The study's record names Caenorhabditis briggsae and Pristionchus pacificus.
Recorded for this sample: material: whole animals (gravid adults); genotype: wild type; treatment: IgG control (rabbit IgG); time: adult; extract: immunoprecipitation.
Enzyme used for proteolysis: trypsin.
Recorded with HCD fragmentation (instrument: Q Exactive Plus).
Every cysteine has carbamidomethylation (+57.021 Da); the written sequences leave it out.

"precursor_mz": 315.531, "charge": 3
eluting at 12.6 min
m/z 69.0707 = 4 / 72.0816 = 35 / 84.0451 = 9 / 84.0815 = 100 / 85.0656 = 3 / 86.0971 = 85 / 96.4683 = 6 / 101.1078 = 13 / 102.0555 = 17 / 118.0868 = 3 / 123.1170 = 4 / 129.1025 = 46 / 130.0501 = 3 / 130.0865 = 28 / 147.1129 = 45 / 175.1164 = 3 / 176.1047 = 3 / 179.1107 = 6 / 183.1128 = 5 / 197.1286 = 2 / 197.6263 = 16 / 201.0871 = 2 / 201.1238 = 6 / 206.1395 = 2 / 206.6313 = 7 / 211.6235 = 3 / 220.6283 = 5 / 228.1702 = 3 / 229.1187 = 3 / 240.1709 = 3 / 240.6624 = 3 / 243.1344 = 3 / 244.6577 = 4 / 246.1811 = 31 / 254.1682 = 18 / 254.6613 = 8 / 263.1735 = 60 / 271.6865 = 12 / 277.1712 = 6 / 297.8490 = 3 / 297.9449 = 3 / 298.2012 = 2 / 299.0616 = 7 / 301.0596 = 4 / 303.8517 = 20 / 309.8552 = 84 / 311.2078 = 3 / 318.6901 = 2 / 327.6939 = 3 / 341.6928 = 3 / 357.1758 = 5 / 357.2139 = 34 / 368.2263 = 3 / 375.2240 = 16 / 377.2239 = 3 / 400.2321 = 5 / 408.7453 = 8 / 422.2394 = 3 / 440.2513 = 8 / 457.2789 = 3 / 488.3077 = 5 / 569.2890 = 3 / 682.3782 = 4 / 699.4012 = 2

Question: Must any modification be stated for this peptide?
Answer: No modifications to list.

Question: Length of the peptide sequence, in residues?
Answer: Length: 8 residues.

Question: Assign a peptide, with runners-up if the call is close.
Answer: KKAEIEVK (0.99)

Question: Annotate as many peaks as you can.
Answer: 147.1129 [y1+], 246.1811 [y2+], 375.2240 [y3+], 488.3077 [y4+], 244.6577 [y4++], 408.7453 [y7++], 129.1025 [b2++], 457.2789 [b4+], 699.4012 [b6+], 130.0865 [y1-NH3+], 228.1702 [y2-H2O+], 357.2139 [y3-H2O+], 179.1107 [y3-H2O++], 400.2321 [y7-NH3++], 240.1709 [b2-NH3+], 311.2078 [b3-NH3+], 440.2513 [b4-NH3+], 220.6283 [b4-NH3++], 277.1712 [b5-NH3++], 682.3782 [b6-NH3+], 341.6928 [b6-NH3++], 101.1078 [a1+], 309.8552 [parent-NH3+++], 201.0871 [internal AE], 201.1238 [internal EV-CO], 229.1187 [internal EV], 243.1344 [internal EI], 72.0816 [Imm-V], 84.0451 [Imm-E-H2O], 84.0815 [Imm-K-NH3], 86.0971 [Imm-L/I], 102.0555 [Imm-E]

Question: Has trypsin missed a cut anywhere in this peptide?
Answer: Cleavage was missed after K1 and K2, for a total of 2.

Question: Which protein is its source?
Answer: Uncharacterized protein (WBGene00305167, A0A8R1ZCF7, Pristionchus pacificus), residues 148 to 155.

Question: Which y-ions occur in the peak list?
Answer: y1, y2, y3, y4 and y7.

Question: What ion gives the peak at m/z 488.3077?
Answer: The signal at m/z 488.3077 is annotated y4+: the last 4 residues (IEVK), charge 1+.